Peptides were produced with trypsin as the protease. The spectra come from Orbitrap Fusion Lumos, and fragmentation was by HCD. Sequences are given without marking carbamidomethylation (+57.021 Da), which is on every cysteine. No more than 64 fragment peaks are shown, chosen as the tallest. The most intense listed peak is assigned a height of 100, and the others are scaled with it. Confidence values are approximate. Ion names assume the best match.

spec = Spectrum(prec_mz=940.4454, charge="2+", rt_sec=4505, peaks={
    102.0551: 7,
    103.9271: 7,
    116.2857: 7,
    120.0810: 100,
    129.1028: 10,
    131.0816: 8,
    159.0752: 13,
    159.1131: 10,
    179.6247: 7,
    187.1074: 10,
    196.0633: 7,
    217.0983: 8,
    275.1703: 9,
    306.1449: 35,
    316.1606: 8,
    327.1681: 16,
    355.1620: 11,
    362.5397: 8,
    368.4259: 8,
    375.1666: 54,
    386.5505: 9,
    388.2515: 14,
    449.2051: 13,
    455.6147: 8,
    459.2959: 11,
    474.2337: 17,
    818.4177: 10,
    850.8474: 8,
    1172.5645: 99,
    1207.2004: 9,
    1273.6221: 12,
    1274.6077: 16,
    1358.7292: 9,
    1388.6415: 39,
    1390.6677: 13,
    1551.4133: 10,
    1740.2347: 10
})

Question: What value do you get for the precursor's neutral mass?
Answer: It is 1878.876 Da, since (m/z − 1.00728) × 2 gives that value.

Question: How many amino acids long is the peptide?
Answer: Peptide length = 17 residues.

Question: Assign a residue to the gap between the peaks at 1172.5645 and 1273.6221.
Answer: gap=101.0576; residue=threonine (T); residue mass=101.0477

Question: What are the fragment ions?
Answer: y2 +QK 275.1703, y3 +L 388.2515, y4 +A 459.2959, y7 +CQA 818.4177, y10 +PEQ 1172.5645, y11 +T 1273.6221, y12 +D 1388.6415, b2 +SA 159.0752, b3 +F 306.1449, y1-H2O 129.1028, b4-H2O 375.1666, b5-H2O 474.2337, a2 131.0816, internal-SV-CO 159.1131, internal-SV 187.1074, internal-PEQ 355.1620, immonium E 102.0551, immonium F 120.0810

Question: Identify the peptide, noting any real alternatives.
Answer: SAFSVDTPEQCQAALQK (secure)